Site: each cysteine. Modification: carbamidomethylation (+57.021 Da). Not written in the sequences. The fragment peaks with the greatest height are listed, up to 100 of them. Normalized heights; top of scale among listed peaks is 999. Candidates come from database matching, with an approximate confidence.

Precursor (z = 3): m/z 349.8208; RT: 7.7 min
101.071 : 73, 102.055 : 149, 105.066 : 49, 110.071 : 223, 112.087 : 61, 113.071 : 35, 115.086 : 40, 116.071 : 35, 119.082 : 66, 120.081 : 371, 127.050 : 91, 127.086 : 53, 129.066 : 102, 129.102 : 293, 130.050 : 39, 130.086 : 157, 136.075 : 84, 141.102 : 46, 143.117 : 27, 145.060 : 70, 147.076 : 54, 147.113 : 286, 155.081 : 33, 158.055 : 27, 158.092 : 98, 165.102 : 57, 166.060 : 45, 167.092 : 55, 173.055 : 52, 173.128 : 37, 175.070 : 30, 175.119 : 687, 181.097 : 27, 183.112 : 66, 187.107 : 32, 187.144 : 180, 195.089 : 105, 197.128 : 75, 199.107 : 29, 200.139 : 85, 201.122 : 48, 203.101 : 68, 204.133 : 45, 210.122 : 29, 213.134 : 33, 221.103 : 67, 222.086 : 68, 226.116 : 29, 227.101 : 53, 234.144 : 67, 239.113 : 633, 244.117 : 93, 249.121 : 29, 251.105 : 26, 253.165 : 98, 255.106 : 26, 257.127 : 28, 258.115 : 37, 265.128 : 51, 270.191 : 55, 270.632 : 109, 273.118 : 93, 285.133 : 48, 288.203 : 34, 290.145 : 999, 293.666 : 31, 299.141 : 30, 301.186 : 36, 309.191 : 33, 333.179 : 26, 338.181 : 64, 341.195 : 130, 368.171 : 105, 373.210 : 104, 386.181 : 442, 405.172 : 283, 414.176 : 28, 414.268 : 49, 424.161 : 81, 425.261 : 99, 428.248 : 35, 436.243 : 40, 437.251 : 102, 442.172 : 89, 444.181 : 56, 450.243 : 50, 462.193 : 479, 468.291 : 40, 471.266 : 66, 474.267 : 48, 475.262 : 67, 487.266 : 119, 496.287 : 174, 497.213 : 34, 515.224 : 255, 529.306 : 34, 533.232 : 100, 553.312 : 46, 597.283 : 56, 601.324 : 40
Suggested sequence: THFEAGDDR - firm, 99%
Chemical formula: C43H62N14O17; Calculated mass: 1046.4417 Da; Matched intensity: 53%; Bonds covered: 7 of 8; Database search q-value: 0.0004; Neutral mass: 1046.441 Da
Peak identities: 175.12 y1 | 290.15 y2 | 405.17 y3 | 462.19 y4 | 533.23 y5 | 239.11 b2 | 386.18 b3 | 515.22 b4 | 258.12 b4²⁺ | 158.09 y1-NH3 | 273.12 y2-NH3 | 444.18 y4-H2O | 221.10 b2-H2O | 368.17 b3-H2O | 497.21 b4-H2O | 101.07 internal AG-CO | 129.07 internal AG | 145.06 internal GD-CO | 173.06 internal GD | 285.13 internal HF | 414.18 internal HFE | 102.06 immonium E | 110.07 immonium H | 112.09 immonium R-NH3 | 120.08 immonium F

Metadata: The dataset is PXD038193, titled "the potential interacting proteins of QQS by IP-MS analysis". Organism: Arabidopsis thaliana. Sample details: material: anthers; time: flower stage 12-15; genotype: wild type; extract: anti-FLAG immunoprecipitation. Cleavage enzyme: trypsin. Instrument and fragmentation method: LTQ, HCD.